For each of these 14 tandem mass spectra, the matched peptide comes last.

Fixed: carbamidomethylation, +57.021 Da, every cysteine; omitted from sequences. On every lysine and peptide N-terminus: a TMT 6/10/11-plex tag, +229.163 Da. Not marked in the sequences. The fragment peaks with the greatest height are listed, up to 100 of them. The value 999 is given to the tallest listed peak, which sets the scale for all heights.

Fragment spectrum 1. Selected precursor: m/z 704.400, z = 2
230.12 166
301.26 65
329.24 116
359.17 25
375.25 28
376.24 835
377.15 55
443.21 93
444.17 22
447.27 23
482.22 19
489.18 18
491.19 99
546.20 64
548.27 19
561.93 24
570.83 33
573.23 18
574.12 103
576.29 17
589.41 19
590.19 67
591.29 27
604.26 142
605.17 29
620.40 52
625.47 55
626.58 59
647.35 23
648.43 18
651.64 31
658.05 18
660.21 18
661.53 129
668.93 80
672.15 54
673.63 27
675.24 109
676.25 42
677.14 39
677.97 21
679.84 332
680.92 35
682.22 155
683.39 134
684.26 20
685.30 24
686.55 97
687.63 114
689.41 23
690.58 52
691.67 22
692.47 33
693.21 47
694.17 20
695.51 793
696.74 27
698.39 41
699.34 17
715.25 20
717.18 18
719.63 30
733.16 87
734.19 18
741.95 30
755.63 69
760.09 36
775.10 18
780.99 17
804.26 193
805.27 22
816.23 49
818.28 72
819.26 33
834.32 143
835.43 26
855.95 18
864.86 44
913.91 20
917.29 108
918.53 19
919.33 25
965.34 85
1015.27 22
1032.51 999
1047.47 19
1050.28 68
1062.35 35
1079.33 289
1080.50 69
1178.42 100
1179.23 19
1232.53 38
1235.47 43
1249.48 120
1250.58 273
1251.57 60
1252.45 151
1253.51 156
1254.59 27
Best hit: VNMTELDK, probability 99%
Elemental formula: C55[13C]8H108N12[15N]2O19S
Intensity explained: 55%
Backbone bonds with an ion: 7 of 7
Protein's organism: Mus musculus
Marked peaks: y1 = 376.24, y2 = 491.19, y3 = 604.26, y4 = 733.16, y5 = 834.32, y6 = 965.34, y7 = 1079.33, b1 = 329.24, b2 = 443.21, b3 = 574.12, b4 = 675.24, b5 = 804.26, b6 = 917.29, b7 = 1032.51, y1-NH3 = 359.17, y4-H2O = 715.25, y7-NH3 = 1062.35, a1 = 301.26, a3 = 546.20, precursor-H2O++ = 695.51, y1 iso1 = 377.15, b2 iso1 = 444.17, y3 iso1 = 605.17, b4 iso1 = 676.25, y4 iso1 = 734.19, b5 iso1 = 805.27, y5 iso1 = 835.43, y7 iso1 = 1080.50

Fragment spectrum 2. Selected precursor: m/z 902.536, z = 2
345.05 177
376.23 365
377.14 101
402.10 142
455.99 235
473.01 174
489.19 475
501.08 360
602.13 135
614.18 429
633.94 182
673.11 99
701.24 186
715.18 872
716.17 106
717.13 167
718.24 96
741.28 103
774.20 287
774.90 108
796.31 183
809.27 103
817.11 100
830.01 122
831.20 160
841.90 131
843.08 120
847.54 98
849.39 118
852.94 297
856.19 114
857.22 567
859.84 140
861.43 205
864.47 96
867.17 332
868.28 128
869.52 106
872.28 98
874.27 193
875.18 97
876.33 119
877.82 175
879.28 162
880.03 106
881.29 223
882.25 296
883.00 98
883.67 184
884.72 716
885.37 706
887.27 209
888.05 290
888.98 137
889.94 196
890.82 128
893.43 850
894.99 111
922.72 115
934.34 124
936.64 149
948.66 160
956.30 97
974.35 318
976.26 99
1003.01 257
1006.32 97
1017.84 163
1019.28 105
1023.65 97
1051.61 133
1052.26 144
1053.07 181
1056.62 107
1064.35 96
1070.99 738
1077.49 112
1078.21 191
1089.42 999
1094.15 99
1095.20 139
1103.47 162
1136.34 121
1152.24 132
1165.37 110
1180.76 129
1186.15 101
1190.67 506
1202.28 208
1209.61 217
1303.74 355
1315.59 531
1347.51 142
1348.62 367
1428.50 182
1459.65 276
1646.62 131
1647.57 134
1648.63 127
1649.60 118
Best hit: DGVISCLDLILK, probability 99%
Elemental formula: C75[13C]8H144N16[15N]2O23S
Intensity explained: 38%
Backbone bonds with an ion: 11 of 11
Protein's organism: Mus musculus
Marked peaks: y1 = 376.23, y2 = 489.19, y3 = 602.13, y4 = 715.18, y7 = 1103.47, y8 = 1190.67, y9 = 1303.74, y11 = 1459.65, b1 = 345.05, b2 = 402.10, b3 = 501.08, b4 = 614.18, b5 = 701.24, b6 = 861.43, b7 = 974.35, b8 = 1089.42, b9 = 1202.28, b10 = 1315.59, b11 = 1428.50, b7-H2O = 956.30, a3 = 473.01, precursor-H2O++ = 893.43, y1 iso1 = 377.14, y4 iso1 = 716.17

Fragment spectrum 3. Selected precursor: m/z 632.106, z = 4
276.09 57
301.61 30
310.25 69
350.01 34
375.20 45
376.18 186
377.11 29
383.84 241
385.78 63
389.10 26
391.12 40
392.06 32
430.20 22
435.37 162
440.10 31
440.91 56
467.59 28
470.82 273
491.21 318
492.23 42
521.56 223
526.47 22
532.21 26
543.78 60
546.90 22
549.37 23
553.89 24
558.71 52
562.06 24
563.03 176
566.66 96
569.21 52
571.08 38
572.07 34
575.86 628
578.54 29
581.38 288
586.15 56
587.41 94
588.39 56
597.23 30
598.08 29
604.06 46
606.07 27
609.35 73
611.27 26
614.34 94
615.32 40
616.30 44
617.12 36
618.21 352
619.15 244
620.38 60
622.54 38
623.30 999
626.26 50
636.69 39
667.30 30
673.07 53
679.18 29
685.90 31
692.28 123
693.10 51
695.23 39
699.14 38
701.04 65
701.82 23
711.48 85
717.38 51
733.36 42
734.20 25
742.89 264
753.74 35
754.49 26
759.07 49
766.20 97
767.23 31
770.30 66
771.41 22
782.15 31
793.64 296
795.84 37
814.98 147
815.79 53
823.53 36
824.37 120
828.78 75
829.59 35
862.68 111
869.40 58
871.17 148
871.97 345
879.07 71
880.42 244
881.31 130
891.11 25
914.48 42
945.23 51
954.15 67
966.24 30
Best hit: ENIIAVATTNNLYIFQDK, probability 99%
Elemental formula: C109[13C]8H187N25[15N]2O34
Intensity explained: 32%
Backbone bonds with an ion: 9 of 17
Protein's organism: Mus musculus
Marked peaks: y1 = 376.18, y2 = 491.21, y4 = 766.20, y4++ = 383.84, y9++ = 692.28, y11++ = 793.64, b3 = 586.15, b5 = 770.30, b6++ = 435.37, b7++ = 470.82, b13++ = 824.37, b14++ = 880.42, b13-H2O++ = 814.98, y10++ or b12++ = 742.89, b14-H2O++ or b14-NH3++ = 871.97, y1 iso1 = 377.11, y2 iso1 = 492.23, y4 iso1 = 767.23, b5 iso1 = 771.41

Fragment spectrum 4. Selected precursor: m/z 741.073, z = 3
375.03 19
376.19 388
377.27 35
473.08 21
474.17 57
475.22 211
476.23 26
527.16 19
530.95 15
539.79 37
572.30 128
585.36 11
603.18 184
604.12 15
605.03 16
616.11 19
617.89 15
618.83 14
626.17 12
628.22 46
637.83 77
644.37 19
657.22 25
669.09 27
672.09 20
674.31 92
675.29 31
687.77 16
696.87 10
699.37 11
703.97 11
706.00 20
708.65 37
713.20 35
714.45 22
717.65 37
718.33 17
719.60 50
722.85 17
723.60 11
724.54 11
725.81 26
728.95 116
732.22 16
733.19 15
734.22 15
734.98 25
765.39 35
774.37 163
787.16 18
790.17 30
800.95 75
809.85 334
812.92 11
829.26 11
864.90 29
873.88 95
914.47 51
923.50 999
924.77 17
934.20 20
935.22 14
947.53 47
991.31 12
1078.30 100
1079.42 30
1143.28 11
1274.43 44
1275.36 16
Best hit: LDFGQGSGSPVCLAQVK, probability 99%
Elemental formula: C92[13C]8H163N23[15N]2O29S
Intensity explained: 76%
Backbone bonds with an ion: 9 of 16
Protein's organism: Mus musculus
Marked peaks: y1 = 376.19, y2 = 475.22, y3 = 603.18, y4 = 674.31, y6 = 947.53, y6++ = 474.17, y8++ = 572.30, b5 = 790.17, b7 = 934.20, b9 = 1078.30, b9++ = 539.79, b11 = 1274.43, b11++ = 637.83, b12++ = 717.65, b13++ = 774.37, b14++ = 809.85, b16++ = 923.50, y4-NH3 = 657.22, b13-H2O++ = 765.39, b15-H2O++ = 864.90, b16-H2O++ = 914.47, y1 iso1 = 377.27, y2 iso1 = 476.23, y3 iso1 = 604.12, y4 iso1 = 675.29, b7 iso1 = 935.22, b9 iso1 = 1079.42, b11 iso1 = 1275.36

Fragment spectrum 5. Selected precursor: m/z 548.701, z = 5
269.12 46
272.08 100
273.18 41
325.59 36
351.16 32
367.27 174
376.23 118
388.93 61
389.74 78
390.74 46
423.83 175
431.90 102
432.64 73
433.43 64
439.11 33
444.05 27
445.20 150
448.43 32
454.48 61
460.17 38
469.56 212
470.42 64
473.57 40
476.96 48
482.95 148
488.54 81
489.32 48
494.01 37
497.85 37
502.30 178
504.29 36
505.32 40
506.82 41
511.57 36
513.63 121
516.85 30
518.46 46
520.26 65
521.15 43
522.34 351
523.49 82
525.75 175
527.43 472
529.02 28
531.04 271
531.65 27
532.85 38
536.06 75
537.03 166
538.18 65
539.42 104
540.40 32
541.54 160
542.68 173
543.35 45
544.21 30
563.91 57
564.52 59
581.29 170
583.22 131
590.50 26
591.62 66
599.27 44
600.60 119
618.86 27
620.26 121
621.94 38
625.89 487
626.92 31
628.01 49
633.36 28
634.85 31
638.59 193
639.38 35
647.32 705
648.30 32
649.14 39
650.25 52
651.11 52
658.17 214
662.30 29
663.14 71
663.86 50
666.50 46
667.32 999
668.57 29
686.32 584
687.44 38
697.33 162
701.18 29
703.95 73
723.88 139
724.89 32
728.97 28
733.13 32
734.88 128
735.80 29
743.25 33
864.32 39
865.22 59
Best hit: HVALTLWDQLGDGTPQHHQK, probability 99%
Elemental formula: C117[13C]8H193N33[15N]2O34
Intensity explained: 29%
Backbone bonds with an ion: 8 of 19
Protein's organism: Mus musculus
Marked peaks: y1 = 376.23, y2 = 504.29, y6++ = 502.30, y8++ = 581.29, y10++ = 667.32, y14+++ = 625.89, b1 = 367.27, b9++ = 647.32, b7++ or y12+++ = 525.75

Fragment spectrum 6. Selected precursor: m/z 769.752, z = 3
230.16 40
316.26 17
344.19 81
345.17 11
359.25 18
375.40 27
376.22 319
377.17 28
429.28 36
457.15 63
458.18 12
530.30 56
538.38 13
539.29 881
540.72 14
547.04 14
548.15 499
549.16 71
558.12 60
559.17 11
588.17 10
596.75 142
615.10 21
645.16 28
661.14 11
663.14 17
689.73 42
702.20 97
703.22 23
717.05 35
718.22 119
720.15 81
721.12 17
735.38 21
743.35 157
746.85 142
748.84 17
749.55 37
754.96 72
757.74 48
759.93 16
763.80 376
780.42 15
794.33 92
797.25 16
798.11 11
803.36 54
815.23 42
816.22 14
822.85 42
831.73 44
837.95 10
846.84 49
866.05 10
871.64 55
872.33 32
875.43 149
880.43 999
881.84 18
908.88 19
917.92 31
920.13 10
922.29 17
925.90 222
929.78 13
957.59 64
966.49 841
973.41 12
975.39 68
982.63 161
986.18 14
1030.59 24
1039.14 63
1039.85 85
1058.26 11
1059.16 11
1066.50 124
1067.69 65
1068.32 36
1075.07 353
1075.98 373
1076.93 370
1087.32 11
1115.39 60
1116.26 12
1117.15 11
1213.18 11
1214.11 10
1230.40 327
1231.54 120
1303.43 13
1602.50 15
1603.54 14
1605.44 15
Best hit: NLTGSLGGGEDKGDGDK, probability 99%
Elemental formula: C88[13C]12H166N23[15N]3O35
Intensity explained: 68%
Backbone bonds with an ion: 14 of 16
Protein's organism: Mus musculus
Marked peaks: y1 = 376.22, y3 = 548.15, y5 = 720.15, y6++ = 539.29, y7++ = 596.75, y9++ = 689.73, y10++ = 718.22, y11++ = 746.85, y12++ = 803.36, y13++ = 846.84, y14++ = 875.43, y15++ = 925.90, y16++ = 982.63, b1 = 344.19, b2 = 457.15, b4 = 615.10, b5 = 702.20, b6 = 815.23, b7 = 872.33, b10 = 1115.39, b11 = 1230.40, b13++ = 822.85, b14++ = 880.43, b16++ = 966.49, y4-H2O = 645.16, a2 = 429.28, b12++ or y12-H2O++ = 794.33, precursor-H2O+++ = 763.80, y1 iso1 = 377.17, b2 iso1 = 458.18, y5 iso1 = 721.12, b6 iso1 = 816.22, b10 iso1 = 1116.26, b11 iso1 = 1231.54

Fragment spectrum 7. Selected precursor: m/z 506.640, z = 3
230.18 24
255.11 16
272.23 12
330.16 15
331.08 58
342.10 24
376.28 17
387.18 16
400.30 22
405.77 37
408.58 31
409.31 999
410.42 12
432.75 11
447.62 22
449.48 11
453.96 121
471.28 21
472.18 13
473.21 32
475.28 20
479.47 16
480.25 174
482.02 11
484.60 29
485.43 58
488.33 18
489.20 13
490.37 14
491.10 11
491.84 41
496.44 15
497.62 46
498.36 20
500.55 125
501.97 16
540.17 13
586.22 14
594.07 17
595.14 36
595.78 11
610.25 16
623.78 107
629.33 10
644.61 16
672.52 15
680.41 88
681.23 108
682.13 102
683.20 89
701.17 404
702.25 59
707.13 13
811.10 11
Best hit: VGSLDTSKPR, probability 99%
Elemental formula: C60[13C]8H118N16[15N]2O20
Intensity explained: 53%
Backbone bonds with an ion: 3 of 9
Protein's organism: Mus musculus
Marked peaks: y5++ = 409.31, b3 = 473.21, b5 = 701.17, b8++ = 623.78, y5-H2O++ = 400.30, precursor-H2O+++ = 500.55, b5 iso1 = 702.25

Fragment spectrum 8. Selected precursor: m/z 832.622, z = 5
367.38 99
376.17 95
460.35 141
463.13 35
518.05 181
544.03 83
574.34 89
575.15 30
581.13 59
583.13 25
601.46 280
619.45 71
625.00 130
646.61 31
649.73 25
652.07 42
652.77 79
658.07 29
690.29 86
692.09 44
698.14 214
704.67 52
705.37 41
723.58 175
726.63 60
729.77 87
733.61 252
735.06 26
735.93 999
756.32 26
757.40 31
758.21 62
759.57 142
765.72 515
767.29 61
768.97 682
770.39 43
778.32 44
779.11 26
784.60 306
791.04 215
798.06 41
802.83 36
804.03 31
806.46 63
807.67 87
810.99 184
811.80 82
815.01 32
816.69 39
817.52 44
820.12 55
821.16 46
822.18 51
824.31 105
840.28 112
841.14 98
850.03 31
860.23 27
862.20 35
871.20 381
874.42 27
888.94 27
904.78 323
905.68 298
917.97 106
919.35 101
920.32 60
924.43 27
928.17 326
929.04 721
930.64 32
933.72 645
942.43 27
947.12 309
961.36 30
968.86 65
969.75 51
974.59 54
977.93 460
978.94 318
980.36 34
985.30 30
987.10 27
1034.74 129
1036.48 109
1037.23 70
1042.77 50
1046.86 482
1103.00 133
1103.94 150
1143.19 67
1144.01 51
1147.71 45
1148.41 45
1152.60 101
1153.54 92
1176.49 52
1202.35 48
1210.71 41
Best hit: SEPDKADPFSFEGPEIVDCDGCTIDWKK, probability 99%
Elemental formula: C173[13C]16H288N38[15N]4O58S2
Intensity explained: 37%
Backbone bonds with an ion: 16 of 27
Protein's organism: Mus musculus
Marked peaks: y1 = 376.17, y2 = 733.61, y2++ = 367.38, y3++ = 460.35, y4++ = 518.05, y5++ = 574.34, y6++ = 625.00, y9++ = 791.04, y10++ = 871.20, y12++ = 977.93, y15+++ = 765.72, y16+++ = 784.60, b6++ = 544.03, b7++ = 601.46, b9++ = 723.58, b13++ = 933.72, b15++ = 1046.86, b16++ = 1103.00, b17++ = 1152.60, y4 or y13++ = 1034.74

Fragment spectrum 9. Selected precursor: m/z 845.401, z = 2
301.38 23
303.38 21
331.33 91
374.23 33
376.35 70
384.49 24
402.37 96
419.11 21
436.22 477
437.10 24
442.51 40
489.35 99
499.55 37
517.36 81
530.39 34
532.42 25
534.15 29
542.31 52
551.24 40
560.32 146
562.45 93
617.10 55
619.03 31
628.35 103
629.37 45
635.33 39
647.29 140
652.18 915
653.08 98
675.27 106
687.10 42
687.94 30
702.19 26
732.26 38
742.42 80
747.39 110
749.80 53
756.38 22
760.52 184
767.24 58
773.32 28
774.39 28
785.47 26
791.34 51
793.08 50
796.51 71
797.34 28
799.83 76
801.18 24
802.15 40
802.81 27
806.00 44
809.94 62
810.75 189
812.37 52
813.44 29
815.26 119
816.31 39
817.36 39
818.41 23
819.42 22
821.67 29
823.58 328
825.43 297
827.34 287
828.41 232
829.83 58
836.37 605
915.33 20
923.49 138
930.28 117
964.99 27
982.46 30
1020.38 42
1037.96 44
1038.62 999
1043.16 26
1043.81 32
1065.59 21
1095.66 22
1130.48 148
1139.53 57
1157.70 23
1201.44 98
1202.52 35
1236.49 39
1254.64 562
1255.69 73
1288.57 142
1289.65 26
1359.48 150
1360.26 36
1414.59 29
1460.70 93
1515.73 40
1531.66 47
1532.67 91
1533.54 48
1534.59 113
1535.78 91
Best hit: TASASLYDTDCTR, probability 99%
Elemental formula: C66[13C]4H113N18[15N]O27S
Intensity explained: 58%
Backbone bonds with an ion: 12 of 12
Protein's organism: Mus musculus
Marked peaks: y3 = 436.22, y4 = 551.24, y5 = 652.18, y6 = 767.24, y7 = 930.28, y9 = 1130.48, y10 = 1201.44, y11 = 1288.57, y12 = 1359.48, b1 = 331.33, b2 = 402.37, b3 = 489.35, b4 = 560.32, b5 = 647.29, b6 = 760.52, b7 = 923.49, b8 = 1038.62, b9 = 1139.53, b10 = 1254.64, b11 = 1414.59, b12 = 1515.73, y3-NH3 = 419.11, y4-NH3 = 534.15, y5-NH3 = 635.33, b4-H2O = 542.31, b6-H2O = 742.42, a2 = 374.23, a4 = 532.42, precursor-H2O++ = 836.37, y3 iso1 = 437.10, y5 iso1 = 653.08, y10 iso1 = 1202.52, b10 iso1 = 1255.69, y11 iso1 = 1289.65

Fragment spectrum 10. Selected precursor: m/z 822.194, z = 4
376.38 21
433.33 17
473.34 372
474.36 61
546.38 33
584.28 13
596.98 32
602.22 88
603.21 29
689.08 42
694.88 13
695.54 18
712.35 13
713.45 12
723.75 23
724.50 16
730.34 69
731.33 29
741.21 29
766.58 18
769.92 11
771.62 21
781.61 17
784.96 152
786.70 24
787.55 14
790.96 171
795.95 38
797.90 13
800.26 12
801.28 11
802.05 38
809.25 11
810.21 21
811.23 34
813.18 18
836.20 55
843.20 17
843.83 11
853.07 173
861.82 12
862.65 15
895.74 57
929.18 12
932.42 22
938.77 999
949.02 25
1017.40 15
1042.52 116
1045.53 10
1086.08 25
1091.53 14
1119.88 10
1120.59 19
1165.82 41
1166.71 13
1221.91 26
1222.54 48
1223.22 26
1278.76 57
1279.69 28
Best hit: INYETQITPRPQPESVSCILQEPK, probability 99%
Elemental formula: C139[13C]8H239N35[15N]2O45S
Intensity explained: 27%
Backbone bonds with an ion: 8 of 23
Protein's organism: Mus musculus
Marked peaks: y1 = 376.38, y2 = 473.34, y3 = 602.22, y4 = 730.34, b12++ = 836.20, b14++ = 949.02, b16++ = 1042.52, b18++ = 1165.82, b20++ = 1278.76, y2 iso1 = 474.36

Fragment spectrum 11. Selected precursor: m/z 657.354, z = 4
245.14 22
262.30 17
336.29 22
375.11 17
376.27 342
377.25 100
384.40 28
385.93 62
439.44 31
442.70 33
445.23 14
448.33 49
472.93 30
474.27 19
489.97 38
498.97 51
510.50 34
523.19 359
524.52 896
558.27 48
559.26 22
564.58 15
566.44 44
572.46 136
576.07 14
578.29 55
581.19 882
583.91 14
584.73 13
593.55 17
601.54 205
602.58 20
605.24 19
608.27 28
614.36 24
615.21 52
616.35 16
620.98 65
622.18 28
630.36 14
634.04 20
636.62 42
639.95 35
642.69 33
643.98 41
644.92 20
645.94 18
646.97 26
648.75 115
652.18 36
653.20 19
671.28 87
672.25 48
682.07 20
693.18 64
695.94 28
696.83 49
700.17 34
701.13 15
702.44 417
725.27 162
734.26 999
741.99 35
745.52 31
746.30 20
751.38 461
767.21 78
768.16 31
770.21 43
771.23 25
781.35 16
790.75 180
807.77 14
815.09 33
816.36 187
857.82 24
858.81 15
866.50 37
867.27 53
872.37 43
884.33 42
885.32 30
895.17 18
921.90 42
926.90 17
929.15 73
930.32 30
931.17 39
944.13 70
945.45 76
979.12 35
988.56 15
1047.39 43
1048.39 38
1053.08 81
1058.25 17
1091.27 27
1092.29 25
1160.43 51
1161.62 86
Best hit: TNLIVNYLPQNMTQDEFK, probability 99%
Elemental formula: C112[13C]8H190N26[15N]2O35S
Intensity explained: 45%
Backbone bonds with an ion: 10 of 17
Protein's organism: Mus musculus
Marked peaks: y1 = 376.27, y2 = 523.19, y3 = 652.18, y4 = 767.21, y10++ = 734.26, y11++ = 790.75, b3 = 558.27, b4 = 671.28, b6 = 884.33, b7 = 1047.39, b7++ = 524.52, b8 = 1160.43, b12++ = 816.36, y10-NH3++ or y10-H2O++ = 725.27, y1 iso1 = 377.25, b3 iso1 = 559.26, y3 iso1 = 653.20, b4 iso1 = 672.25, y4 iso1 = 768.16, b6 iso1 = 885.32

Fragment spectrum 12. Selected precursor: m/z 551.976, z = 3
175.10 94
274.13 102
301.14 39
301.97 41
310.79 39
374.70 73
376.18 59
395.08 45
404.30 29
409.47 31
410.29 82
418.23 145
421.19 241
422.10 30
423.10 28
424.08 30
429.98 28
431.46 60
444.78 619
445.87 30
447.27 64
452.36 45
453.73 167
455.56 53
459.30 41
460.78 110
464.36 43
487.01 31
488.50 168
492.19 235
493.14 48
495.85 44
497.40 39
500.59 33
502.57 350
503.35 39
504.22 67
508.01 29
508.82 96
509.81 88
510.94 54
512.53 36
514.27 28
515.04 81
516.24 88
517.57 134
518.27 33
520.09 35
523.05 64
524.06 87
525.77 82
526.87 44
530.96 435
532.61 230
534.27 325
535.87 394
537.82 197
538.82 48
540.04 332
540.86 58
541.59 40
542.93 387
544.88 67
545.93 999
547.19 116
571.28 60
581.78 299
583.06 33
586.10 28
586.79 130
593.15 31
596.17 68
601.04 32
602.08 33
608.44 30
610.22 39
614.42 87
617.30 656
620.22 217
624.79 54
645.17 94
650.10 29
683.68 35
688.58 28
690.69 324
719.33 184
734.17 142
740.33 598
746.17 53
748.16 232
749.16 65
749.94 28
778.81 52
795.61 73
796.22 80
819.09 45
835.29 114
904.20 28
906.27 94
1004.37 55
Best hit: LDLYTAQQAFVR, probability 99%
Elemental formula: C73[13C]4H121N18[15N]O21
Intensity explained: 48%
Backbone bonds with an ion: 9 of 11
Protein's organism: Mus musculus
Marked peaks: y1 = 175.10, y2 = 274.13, y3 = 421.19, y4 = 492.19, y5 = 620.22, y6 = 748.16, y6++ = 374.70, y7++ = 410.29, y8++ = 460.78, b3 = 571.28, b4 = 734.17, b5 = 835.29, b6 = 906.27, b6++ = 453.73, b7++ = 517.57, b8++ = 581.78, b9++ = 617.30, b10++ = 690.69, b11++ = 740.33, b6-H2O++ = 444.78, b7-H2O++ = 508.82, precursor-H2O+++ = 545.93, y3 iso1 = 422.10, y4 iso1 = 493.14, y6 iso1 = 749.16

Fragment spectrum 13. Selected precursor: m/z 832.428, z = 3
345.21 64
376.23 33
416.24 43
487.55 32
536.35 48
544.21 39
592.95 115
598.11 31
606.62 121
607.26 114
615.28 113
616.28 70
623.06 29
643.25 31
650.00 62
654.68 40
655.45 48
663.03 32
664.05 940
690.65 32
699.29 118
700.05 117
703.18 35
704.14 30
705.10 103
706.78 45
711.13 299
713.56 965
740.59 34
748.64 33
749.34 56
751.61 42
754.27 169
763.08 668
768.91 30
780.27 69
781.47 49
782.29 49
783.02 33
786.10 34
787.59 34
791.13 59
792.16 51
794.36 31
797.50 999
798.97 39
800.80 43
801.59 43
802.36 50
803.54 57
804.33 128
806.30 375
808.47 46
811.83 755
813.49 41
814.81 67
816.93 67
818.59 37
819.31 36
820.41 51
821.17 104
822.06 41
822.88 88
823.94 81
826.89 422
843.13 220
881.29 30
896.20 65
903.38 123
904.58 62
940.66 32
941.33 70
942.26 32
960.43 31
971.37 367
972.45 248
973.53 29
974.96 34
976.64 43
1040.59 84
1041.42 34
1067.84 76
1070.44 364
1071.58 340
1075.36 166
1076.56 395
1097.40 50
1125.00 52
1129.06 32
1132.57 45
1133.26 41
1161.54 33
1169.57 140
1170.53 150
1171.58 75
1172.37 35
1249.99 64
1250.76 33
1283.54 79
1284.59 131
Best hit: DAMSAVVGDHNVVCPVAQLAGR, probability 99%
Elemental formula: C102[13C]4H176N31[15N]O33S2
Intensity explained: 43%
Backbone bonds with an ion: 14 of 21
Protein's organism: Mus musculus
Marked peaks: y5 = 544.21, y6 = 615.28, y9 = 971.37, y10 = 1070.44, y11 = 1169.57, y12 = 1283.54, y13++ = 711.13, y19++ = 974.96, b1 = 345.21, b6 = 804.33, b7 = 903.38, b8 = 960.43, b9 = 1075.36, b10++ = 606.62, b11++ = 664.05, b12++ = 713.56, b13++ = 763.08, b14++ = 843.13, b20++ = 1132.57, y8-NH3 = 794.36, b13-NH3++ or b13-H2O++ = 754.27, y20++ or b18++ = 1040.59, y9 iso1 = 972.45

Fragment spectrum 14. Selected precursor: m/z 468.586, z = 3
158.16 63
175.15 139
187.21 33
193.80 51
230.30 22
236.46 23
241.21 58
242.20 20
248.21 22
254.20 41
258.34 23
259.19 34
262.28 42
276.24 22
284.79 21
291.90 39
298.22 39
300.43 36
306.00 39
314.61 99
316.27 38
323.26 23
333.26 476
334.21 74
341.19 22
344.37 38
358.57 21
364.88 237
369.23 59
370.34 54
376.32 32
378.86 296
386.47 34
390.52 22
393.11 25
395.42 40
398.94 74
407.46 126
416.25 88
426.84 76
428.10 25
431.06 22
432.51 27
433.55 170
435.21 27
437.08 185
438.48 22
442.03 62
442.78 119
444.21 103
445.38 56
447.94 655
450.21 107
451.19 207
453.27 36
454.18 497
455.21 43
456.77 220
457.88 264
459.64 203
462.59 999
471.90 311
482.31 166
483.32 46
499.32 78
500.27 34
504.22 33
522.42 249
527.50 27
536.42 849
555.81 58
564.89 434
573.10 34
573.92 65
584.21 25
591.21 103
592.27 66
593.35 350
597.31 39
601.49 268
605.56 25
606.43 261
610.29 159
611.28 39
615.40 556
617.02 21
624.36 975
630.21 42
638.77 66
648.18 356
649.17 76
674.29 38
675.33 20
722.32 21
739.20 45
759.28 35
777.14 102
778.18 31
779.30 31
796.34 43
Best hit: RLQEGEEGTR, probability 99%
Elemental formula: C54[13C]4H99N18[15N]O21
Intensity explained: 35%
Backbone bonds with an ion: 8 of 9
Protein's organism: Mus musculus
Marked peaks: y1 = 175.15, y2 = 276.24, y3 = 333.26, y5 = 591.21, y6 = 648.18, b2 = 499.32, b3++ = 314.61, b4++ = 378.86, b5++ = 407.46, b6++ = 471.90, b7++ = 536.42, b8++ = 564.89, b9++ = 615.40, b2-NH3 = 482.31, b9-H2O++ = 606.43, y4-H2O or y8-H2O++ = 444.21, b2-NH3 iso1 = 483.32, b2 iso1 = 500.27, y6 iso1 = 649.17

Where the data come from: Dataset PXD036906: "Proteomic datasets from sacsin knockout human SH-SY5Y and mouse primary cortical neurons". In terms of species, the sample is from Mus musculus. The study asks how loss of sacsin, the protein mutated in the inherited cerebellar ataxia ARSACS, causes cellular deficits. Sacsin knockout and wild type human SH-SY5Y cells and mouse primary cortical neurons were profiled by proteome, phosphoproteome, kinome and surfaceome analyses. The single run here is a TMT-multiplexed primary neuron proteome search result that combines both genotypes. The protease here was trypsin. MS2 fragmentation method: CID. Low-resolution MS/MS; allow 0.5 m/z on fragment masses.